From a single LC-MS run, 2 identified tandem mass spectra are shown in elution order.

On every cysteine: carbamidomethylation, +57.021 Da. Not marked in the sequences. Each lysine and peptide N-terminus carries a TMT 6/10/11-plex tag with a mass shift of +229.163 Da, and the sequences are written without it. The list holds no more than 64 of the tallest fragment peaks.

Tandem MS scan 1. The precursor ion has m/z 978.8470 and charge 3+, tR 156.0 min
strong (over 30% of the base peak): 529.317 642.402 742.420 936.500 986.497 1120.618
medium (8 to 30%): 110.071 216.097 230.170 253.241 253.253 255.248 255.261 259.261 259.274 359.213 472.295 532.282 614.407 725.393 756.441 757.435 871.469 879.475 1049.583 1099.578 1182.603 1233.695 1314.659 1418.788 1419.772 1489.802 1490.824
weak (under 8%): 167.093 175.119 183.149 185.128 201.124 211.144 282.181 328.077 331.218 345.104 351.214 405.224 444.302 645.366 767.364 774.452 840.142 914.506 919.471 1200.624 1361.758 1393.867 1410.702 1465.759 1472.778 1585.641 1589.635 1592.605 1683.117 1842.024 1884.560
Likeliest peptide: ELGLNN[+0.9840]DITNMAGGAIALGHPLAASGAR, 0.90; or ELGLN[+0.9840]NDITNMAGGAIALGHPLAASGAR, 0.10
Modified residues: deamidation on N6 | Bonds covered: 22 of 27 | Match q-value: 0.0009 | Observed mass: 2933.519 Da
Assigned peaks for the leading candidate: [(986.497, "b7"), (742.420, "y8"), (642.402, "b4"), (936.500, "y10"), (1120.618, "y12"), (529.317, "b3"), (110.071, "imm H"), (756.441, "b5"), (871.469, "b6"), (1049.583, "y11"), (1418.788, "y16"), (1314.659, "b10"), (359.213, "b1"), (230.170, "whole tag"), (1233.695, "y13"), (725.393, "y8-NH3"), (1099.578, "b8"), (472.295, "b2"), (532.282, "y6"), (216.097, "TN internal"), (614.407, "a4"), (1182.603, "b9-H2O"), (1489.802, "y17"), (879.475, "y9"), (1361.758, "y15"), (175.119, "y1"), (211.144, "PL internal"), (645.366, "y7"), (1472.778, "y17-NH3"), (183.149, "PL-CO internal"), (345.104, "NN[+0.9840]D internal"), (282.181, "PLA internal"), (1200.624, "b9"), (405.224, "LGHP internal"), (444.302, "a2"), (185.128, "AI internal"), (331.218, "a1"), (919.471, "y10-NH3")]

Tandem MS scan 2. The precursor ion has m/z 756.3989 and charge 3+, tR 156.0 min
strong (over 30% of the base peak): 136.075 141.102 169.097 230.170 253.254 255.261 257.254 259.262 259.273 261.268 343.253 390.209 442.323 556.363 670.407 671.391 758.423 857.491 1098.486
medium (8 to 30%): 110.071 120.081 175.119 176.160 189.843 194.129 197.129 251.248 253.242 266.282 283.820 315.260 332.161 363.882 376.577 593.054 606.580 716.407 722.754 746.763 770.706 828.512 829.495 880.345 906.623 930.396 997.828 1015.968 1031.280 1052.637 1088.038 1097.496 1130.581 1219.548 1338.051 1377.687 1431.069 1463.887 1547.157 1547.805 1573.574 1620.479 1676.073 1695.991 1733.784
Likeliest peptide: LVNN[+0.9840]SVITVPAYFNDSQR, 0.95
Modified residues: deamidation on N4 | Bonds covered: 9 of 17 | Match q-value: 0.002 | Observed mass: 2266.175 Da
Assigned peaks: [(758.423, "b5"), (230.170, "whole tag"), (556.363, "b3"), (343.253, "b1"), (390.209, "y3"), (671.391, "b4"), (136.075, "imm Y"), (442.323, "b2"), (857.491, "b6"), (120.081, "imm F"), (829.495, "a6"), (175.119, "y1"), (1097.496, "y9"), (332.161, "PAY internal"), (315.260, "a1")]

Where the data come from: The sample comes from Mytilus galloprovincialis. Sample details: material: oocytes; multiplexed conditions: seawater control, DMSO 1.5 M, ethylene glycol 1.5 M, each cryoprotectant with flash freezing or monitored slow freezing; fraction: 5. Enzyme: trypsin. The peptides were measured on LTQ Orbitrap Elite.